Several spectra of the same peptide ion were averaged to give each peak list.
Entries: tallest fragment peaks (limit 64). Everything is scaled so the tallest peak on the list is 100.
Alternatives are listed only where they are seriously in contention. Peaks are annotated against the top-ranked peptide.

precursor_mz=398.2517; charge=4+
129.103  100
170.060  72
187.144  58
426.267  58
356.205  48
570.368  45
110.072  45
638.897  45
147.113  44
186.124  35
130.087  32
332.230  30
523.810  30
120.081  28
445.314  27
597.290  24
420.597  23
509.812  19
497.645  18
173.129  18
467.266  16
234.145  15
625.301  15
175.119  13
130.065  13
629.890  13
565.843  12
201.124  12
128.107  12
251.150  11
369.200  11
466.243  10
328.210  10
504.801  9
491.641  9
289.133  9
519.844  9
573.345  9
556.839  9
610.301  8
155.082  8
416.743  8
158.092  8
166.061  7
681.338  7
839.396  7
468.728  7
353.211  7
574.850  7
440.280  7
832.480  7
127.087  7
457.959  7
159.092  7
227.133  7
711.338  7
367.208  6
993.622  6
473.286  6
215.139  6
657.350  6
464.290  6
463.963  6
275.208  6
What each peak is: y1 at 147.113 | y2 at 275.208 | y3 at 332.230 | y4 at 445.314 | y10^2 at 519.844 | y11^2 at 570.368 | y12^2 at 638.897 | y12^3 at 426.267 | y13^3 at 463.963 | y14^3 at 497.645 | b2 at 201.124 | b9^2 at 467.266 | b10^2 at 523.810 | b11^2 at 573.345 | b12^2 at 629.890 | y1-H2O at 129.103 | y1-NH3 at 130.087 | a2 at 173.129 | Imm-H at 110.072 | y13^3 isotope at 464.290
Assignment: VTIHTARPGIVIGKK - 0.99
PTMs: none | Molecular formula: C72H128N22O18 | Bonds covered: 11 of 14 | From protein: Small ribosomal subunit protein uS3 (rpsC, P0A7V3) | Residues: 66-80 | Taxon: Escherichia coli

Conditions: Origin (species): Escherichia coli. Fragmented by HCD.